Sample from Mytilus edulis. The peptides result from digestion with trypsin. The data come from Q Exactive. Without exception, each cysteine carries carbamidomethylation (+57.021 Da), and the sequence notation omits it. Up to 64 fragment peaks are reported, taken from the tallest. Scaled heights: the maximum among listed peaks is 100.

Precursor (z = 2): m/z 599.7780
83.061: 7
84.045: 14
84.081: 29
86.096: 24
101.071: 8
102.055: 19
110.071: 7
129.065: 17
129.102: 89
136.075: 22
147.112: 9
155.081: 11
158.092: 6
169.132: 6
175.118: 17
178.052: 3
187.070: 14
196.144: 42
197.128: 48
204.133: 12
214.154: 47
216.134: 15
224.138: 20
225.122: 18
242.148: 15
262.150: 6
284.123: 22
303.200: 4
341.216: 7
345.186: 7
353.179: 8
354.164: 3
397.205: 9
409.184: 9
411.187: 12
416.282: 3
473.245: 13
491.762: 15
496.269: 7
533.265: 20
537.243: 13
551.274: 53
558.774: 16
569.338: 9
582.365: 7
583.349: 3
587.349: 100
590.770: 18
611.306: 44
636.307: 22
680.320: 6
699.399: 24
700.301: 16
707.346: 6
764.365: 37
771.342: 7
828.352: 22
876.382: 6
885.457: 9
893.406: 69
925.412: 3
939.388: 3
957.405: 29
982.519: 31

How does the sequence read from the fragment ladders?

From precursor m/z 599.7780 and charge 2+, the neutral mass comes to 1197.541 Da.

Reading from the C-terminal end, the y series starts at water plus a proton (19.018):
y1 175.118: +156.100 = R
y2 262.150: +87.032 = S
y3 409.184: +147.034 = M(+15.99)
y4 537.243: +128.059 = Q
y5 700.301: +163.058 = Y
y6 771.342: +71.041 = A
y 957.405: +186.063 = a gap consistent with W, or A + D, or E + G
Spacing between the final y ion and MH+: 241.14 = a gap consistent with L/I + Q

Putting the steps together: [241.14][186.063]AYQM(ox)SR. This is not a full sequence.

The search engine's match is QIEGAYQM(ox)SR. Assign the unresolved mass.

241.14 = QI (calculated 241.143)
186.063 = EG (calculated 186.064)
Whole peptide: calculated 1197.545 Da, measured 1197.541.

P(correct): 99%
Marked peaks: 84.05: E-H2O immonium, 86.10: L/I immonium, 101.07: a1, 102.06: E immonium, 136.08: Y immonium, 158.09: y1-NH3, 175.12: y1, 214.15: a2, 224.14: b2-H2O, 225.12: b2-NH3, 242.15: b2, 262.15: y2, 345.19: y3-CH4SO, 353.18: b3-H2O, 354.16: b3-NH3, 409.18: y3, 411.19: b4-NH3, 473.25: y4-CH4SO, 537.24: y4, 590.77: p-H2O²⁺, 636.31: y5-CH4SO, 700.30: y5, 707.35: y6-CH4SO, 764.37: y7-CH4SO, 771.34: y6, 893.41: y8-CH4SO, 939.39: y8-H2O, 957.41: y8